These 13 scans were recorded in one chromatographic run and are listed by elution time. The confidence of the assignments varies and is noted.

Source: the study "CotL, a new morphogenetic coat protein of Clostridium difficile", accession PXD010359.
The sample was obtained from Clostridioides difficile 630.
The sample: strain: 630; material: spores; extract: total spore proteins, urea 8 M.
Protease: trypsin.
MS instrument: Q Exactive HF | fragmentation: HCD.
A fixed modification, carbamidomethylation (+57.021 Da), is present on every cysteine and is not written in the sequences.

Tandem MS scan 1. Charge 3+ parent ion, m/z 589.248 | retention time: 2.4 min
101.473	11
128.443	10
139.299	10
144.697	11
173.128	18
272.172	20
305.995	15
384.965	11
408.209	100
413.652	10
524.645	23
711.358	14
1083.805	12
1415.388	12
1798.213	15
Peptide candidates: no peptide assigned

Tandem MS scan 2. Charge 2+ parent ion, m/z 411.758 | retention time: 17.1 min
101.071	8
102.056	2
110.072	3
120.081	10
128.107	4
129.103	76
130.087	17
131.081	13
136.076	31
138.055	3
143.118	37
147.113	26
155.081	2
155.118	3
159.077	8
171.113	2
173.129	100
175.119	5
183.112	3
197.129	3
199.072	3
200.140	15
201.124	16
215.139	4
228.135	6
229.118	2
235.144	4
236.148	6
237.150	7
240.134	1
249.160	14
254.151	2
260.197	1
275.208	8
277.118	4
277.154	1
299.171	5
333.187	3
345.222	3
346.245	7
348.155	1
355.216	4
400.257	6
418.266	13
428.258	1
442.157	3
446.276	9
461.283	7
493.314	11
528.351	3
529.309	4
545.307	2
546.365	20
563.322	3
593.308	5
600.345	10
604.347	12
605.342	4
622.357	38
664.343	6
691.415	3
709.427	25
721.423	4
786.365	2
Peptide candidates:
1. IYKGTLK | medium
Peak annotations:
  147.113 y1
  260.197 y2
  418.266 y4
  546.365 y5
  709.427 y6
  355.216 y6^2
  277.154 b2
  563.322 b5
  129.103 y1-H2O
  130.087 y1-NH3
  400.257 y4-H2O
  201.124 y4-NH3^2
  528.351 y5-H2O
  691.415 y6-H2O
  545.307 b5-H2O
  249.160 a2
  136.076 imm Y
Another precursor seems to contribute: TVEFAKK, 2+, precursor 411.74. Ions: y2 275.208, y3 346.245, y4 493.314, y5 622.357, y6 721.423

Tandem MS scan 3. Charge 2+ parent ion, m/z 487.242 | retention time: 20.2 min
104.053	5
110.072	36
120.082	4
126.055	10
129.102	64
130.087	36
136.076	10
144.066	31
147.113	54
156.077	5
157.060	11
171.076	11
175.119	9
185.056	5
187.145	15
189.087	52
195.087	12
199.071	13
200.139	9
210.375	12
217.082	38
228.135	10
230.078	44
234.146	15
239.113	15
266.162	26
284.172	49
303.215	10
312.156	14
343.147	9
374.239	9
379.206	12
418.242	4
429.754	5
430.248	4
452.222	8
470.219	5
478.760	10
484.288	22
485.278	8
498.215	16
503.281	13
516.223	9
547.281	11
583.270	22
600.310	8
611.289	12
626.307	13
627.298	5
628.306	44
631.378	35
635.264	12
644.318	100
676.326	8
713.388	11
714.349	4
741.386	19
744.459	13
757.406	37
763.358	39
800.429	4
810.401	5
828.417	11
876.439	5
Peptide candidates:
1. DTICSIHK | fairly high
Protein match: Fic/Doc-related protein (CD630_31550, Q184Z4)
Peak annotations:
  147.113 y1
  284.172 y2
  484.288 y4
  644.318 y5
  757.406 y6
  379.206 y6^2
  217.082 b2
  129.102 y1-H2O
  130.087 y1-NH3
  266.162 y2-H2O
  626.307 y5-H2O
  627.298 y5-NH3
  199.071 b2-H2O
  312.156 b3-H2O
  189.087 a2
  498.215 CSIH internal
  110.072 imm H
Another precursor seems to contribute: THGVGMISEEDRK, 3+, precursor 486.90. Ions: b2 239.113, y2 303.215, y3 418.242, b5 452.222, y4 547.281, b6 583.270, y5 676.326, y6 763.358, y7 876.439

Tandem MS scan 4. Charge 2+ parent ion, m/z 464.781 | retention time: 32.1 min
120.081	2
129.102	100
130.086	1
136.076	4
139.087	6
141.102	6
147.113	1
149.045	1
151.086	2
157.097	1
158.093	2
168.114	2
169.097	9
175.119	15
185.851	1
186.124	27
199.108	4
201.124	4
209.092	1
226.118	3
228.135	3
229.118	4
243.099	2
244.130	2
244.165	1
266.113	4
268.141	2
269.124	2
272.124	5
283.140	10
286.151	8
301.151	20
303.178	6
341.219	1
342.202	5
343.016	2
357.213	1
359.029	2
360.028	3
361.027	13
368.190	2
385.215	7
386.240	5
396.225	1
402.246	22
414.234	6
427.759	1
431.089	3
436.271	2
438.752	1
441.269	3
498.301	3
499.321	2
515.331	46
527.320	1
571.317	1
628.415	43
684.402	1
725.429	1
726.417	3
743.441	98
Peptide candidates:
1. DKGLNIIR | very low
2. DKGLINIR | very low
These differ by one swap of neighbours.
Peak annotations for the leading candidate:
  175.119 y1
  515.331 y4
  628.415 y5
  244.130 b2
  301.151 b3
  414.234 b4
  158.093 y1-NH3
  498.301 y4-NH3
  226.118 b2-H2O
  283.140 b3-H2O
  396.225 b4-H2O
  199.108 b4-NH3^2
  386.240 a4
  341.219 LNI internal

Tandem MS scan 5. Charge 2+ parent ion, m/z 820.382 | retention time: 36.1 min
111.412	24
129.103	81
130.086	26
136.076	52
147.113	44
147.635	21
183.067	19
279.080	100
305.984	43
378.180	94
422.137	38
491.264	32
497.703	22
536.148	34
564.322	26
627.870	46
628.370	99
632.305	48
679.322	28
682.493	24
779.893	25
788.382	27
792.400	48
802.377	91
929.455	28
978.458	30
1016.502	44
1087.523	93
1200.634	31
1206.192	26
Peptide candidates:
1. EYM[+15.9949]IASHLSAESGTK | fairly high
Protein match: Nicotinate-nucleotide--dimethylbenzimidazole phosphoribosyltransferase (cobT, Q180T6)
Peak annotations:
  147.113 y1
  679.322 y7
  792.400 y8
  929.455 y9
  1016.502 y10
  1087.523 y11
  1200.634 y12
  129.103 y1-H2O
  130.086 y1-NH3
  422.137 b3-H2O
  788.382 prec-CH4SO^2
  136.076 imm Y

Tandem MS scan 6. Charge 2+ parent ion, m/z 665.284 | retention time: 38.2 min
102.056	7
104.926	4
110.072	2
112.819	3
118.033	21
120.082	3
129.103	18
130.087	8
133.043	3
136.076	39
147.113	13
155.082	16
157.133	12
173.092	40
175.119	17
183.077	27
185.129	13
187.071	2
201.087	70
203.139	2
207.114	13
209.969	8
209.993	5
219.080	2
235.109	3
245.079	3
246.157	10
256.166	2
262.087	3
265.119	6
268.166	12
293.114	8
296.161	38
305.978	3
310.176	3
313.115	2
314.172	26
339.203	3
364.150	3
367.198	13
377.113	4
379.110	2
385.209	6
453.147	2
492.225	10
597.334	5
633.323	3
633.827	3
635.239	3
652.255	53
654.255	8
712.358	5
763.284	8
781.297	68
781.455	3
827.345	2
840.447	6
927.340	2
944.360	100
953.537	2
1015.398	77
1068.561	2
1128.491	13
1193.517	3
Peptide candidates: none found

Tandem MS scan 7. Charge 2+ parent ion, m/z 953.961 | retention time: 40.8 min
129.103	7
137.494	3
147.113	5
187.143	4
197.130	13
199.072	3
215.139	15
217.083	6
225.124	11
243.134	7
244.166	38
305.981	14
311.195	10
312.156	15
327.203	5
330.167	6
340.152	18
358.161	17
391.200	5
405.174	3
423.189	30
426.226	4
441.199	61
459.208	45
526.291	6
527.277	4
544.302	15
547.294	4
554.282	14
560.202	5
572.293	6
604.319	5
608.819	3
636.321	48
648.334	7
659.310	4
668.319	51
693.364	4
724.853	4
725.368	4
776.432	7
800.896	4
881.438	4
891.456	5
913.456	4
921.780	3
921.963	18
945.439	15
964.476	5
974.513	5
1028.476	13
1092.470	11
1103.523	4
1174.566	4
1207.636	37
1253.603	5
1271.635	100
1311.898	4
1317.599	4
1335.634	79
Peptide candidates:
1. ELDTLPAEM[+15.9949]DKTGVM[+15.9949]PK | high
Protein match: Acyl-CoA dehydrogenase, short-chain specific (acdB, Q188I5)
Peak annotations:
  147.113 y1
  244.166 y2
  391.200 y3
  547.294 y5
  648.334 y6
  776.432 y7
  891.456 y8
  1335.634 y12
  668.319 y12^2
  724.853 y13^2
  243.134 b2
  358.161 b3
  459.208 b4
  572.293 b5
  129.103 y1-H2O
  327.203 y3-CH4SO
  1271.635 y12-CH4SO
  1317.599 y12-H2O
  636.321 y12-CH4SO^2
  659.310 y12-H2O^2
  225.124 b2-H2O
  340.152 b3-H2O
  441.199 b4-H2O
  554.282 b5-H2O
  215.139 a2
  330.167 a3
  544.302 a5
  921.963 prec-CH4SO^2
  945.439 prec-NH3^2
  199.072 DT-H2O internal
  217.083 DT internal
  560.202 PAEM[+15.9949]D internal

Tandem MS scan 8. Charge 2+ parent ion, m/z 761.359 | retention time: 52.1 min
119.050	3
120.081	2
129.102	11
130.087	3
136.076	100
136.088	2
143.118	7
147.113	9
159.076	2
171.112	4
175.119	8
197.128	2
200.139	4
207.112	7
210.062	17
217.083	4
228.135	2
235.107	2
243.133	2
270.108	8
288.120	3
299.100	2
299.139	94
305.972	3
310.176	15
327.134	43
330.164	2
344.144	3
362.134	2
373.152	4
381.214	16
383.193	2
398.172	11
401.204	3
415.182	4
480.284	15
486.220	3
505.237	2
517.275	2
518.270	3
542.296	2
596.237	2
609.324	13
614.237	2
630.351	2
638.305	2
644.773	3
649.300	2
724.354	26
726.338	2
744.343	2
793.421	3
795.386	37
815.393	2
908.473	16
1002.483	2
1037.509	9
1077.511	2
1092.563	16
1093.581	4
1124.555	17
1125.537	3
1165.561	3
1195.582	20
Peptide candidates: unknown

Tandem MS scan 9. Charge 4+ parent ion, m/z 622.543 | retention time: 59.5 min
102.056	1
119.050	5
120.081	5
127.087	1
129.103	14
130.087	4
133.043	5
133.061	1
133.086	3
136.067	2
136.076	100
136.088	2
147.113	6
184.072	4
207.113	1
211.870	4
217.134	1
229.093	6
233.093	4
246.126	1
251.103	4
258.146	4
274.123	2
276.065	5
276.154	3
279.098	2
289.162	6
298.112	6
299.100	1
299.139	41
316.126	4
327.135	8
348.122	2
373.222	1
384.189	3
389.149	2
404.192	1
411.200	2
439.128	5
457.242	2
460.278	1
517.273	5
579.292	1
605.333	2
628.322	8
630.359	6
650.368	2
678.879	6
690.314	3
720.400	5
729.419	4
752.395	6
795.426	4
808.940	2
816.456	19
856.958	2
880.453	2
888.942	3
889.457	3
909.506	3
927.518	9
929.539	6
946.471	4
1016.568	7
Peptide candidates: no reliable match

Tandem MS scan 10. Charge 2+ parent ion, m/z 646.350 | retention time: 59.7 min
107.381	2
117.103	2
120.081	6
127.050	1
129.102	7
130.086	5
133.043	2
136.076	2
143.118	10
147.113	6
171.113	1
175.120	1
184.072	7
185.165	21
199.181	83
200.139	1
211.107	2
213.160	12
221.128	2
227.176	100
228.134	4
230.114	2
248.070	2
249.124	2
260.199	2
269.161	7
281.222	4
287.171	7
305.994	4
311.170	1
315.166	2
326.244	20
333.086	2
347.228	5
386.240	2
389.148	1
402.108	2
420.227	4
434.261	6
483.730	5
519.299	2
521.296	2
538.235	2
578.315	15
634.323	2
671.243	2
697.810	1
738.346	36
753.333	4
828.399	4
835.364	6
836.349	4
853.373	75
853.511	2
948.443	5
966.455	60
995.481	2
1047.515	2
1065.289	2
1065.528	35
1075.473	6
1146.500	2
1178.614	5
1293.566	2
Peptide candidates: no reliable match

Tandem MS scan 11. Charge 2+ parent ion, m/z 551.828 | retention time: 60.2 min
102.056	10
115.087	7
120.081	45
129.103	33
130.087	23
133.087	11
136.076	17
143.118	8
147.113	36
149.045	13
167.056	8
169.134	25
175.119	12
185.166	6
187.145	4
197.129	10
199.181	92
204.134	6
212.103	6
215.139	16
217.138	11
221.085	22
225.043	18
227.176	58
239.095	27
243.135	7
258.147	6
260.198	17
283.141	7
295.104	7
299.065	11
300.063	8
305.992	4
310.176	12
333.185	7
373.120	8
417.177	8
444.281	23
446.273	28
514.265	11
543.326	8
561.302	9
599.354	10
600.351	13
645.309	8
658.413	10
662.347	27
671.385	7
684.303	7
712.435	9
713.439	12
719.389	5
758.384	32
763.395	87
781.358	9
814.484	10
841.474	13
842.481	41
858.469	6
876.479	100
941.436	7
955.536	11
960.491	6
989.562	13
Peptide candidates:
1. ILITTDLSAR | high
Protein match: ATP-dependent RNA helicase (CD630_21060, Q188H5)
Peak annotations:
  175.119 y1
  333.185 y3
  446.273 y4
  561.302 y5
  662.347 y6
  763.395 y7
  876.479 y8
  989.562 y9
  227.176 b2
  858.469 y8-H2O
  199.181 a2

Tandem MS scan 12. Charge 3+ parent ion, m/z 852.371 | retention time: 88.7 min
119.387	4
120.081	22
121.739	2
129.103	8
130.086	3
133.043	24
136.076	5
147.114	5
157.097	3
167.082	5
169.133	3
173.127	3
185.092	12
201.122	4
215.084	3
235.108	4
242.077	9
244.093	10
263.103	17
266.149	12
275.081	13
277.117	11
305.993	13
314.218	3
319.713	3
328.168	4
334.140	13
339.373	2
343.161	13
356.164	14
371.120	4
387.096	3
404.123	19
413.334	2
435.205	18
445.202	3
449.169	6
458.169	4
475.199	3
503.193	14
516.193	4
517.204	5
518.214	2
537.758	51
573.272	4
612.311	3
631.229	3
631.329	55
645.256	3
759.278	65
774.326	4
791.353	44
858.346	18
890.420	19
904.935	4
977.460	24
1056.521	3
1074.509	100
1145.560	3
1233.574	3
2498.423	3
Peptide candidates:
1. CVICNEVFEGDSAPSVCPVCGAK | fairly high
Protein match: Oxidoreductase (CD630_16230, Q186H7)
Peak annotations:
  147.114 y1
  435.205 y4
  631.329 y6
  791.353 y7
  890.420 y8
  977.460 y9
  1074.509 y10
  537.758 y10^2
  1145.560 y11
  573.272 y11^2
  129.103 y1-H2O
  130.086 y1-NH3
  201.122 y2-NH3
  774.326 y7-NH3
  759.278 b6-NH3
  858.346 b7-NH3
  133.043 a1
  157.097 PS-CO internal
  167.082 PS-H2O internal
  185.092 PS internal
  244.093 NE internal
  275.081 CN internal
  277.117 FE internal
  334.140 FEG internal
  343.161 NEV internal
  404.123 CNE internal
  449.169 FEGD internal
  503.193 CNEV internal
  120.081 imm F

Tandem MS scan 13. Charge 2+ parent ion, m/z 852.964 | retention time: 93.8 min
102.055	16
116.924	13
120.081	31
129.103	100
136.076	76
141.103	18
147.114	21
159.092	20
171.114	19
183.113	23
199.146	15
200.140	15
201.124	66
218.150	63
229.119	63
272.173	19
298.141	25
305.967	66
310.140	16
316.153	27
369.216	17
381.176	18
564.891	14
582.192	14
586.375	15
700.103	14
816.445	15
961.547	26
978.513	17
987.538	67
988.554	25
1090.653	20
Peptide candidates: unknown